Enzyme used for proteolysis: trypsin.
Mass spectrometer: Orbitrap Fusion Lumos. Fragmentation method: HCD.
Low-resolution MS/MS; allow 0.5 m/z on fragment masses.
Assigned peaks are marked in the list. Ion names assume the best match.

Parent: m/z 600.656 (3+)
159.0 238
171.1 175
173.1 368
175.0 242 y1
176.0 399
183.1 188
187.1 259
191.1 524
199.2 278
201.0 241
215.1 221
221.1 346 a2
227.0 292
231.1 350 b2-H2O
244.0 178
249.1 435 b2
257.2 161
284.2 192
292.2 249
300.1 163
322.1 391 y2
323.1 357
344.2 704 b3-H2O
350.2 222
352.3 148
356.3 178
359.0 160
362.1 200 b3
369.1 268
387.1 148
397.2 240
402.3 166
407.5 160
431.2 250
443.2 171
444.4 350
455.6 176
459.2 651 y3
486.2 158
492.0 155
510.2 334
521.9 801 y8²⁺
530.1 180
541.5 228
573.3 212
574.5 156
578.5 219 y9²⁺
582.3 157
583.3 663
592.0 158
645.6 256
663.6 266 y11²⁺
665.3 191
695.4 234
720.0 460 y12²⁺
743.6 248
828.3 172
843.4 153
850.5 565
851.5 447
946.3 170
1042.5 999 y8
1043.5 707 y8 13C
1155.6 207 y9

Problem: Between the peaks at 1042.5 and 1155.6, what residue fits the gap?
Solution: Gap 113.1: leucine or isoleucine (L/I), residue mass 113.1.

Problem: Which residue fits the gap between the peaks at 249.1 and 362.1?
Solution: The observed gap, 113.0, agrees with the residue mass of leucine or isoleucine (L/I), 113.1.

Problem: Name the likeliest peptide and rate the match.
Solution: FTLLGILPGHEYHFR
Match confidence: 99%
Competing matches: none found

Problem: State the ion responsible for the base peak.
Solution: At m/z 1042.5 the ion is y8, which denotes the last 8 residues (PGHEYHFR), charge 1+.

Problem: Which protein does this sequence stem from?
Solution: Immunoglobulin-like and fibronectin type III domain-containing protein 1 (IGFN1, Q86VF2), residues 1099 to 1113.

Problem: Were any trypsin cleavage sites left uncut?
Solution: Count: 0.

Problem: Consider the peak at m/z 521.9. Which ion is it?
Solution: That peak, m/z 521.9, is y8²⁺: the last 8 residues (PGHEYHFR), charge 2+.